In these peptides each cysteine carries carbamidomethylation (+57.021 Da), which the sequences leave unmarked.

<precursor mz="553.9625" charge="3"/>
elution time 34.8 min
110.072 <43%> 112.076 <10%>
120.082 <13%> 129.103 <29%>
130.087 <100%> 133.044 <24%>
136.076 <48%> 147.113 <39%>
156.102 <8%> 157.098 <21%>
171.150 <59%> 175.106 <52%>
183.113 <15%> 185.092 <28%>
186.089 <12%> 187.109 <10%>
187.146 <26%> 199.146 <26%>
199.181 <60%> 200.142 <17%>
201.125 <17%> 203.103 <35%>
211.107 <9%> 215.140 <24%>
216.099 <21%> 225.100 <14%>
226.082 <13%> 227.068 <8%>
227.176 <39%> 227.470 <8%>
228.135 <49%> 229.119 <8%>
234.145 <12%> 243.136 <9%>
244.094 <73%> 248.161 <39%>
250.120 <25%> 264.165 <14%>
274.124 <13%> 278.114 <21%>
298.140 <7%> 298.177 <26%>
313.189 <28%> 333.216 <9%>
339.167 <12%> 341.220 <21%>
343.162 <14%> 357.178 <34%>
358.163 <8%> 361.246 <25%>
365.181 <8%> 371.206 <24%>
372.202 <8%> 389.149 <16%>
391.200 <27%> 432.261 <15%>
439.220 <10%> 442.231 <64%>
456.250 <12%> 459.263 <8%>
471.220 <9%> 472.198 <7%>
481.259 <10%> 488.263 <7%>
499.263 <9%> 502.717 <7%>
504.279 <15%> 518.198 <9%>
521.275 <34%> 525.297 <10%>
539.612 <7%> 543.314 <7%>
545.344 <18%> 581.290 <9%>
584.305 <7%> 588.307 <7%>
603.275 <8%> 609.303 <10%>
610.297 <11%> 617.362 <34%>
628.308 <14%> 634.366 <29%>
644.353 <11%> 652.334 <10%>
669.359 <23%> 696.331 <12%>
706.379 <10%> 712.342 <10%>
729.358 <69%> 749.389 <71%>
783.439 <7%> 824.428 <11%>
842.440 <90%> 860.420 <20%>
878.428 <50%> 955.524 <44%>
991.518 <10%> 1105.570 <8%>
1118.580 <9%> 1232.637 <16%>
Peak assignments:
147.113	y1
248.161	y2
361.246	y3
521.275	y4
634.366	y5
749.389	y6
878.428	y7
991.518	y8
1105.570	y9
199.146	b2
313.189	b3
442.231	b4
669.359	b6
129.103	y1-H2O
130.087	y1-NH3
860.420	y7-H2O
652.334	b6-NH3
171.150	a2
339.167	internal NEI-H2O
341.220	internal INI
343.162	internal VNE
357.178	internal NEI
358.163	internal IED
389.149	internal DLC
456.250	internal VNEI
471.220	internal NEIN
133.044	imm. C(cam)
Putative peptide: VVNEINIEDLCLTK
Estimated confidence: 0.99
Elemental formula: C71H122N18O25S; Precursor mass error: +6.5 ppm; Share of listed intensity explained: 37%; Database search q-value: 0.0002; Taxon: Homo sapiens

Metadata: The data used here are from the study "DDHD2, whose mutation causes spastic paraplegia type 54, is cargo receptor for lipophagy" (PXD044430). Species sampled: Homo sapiens. Protease: trypsin. Precursors were fragmented using HCD; instrument: Orbitrap Fusion Lumos.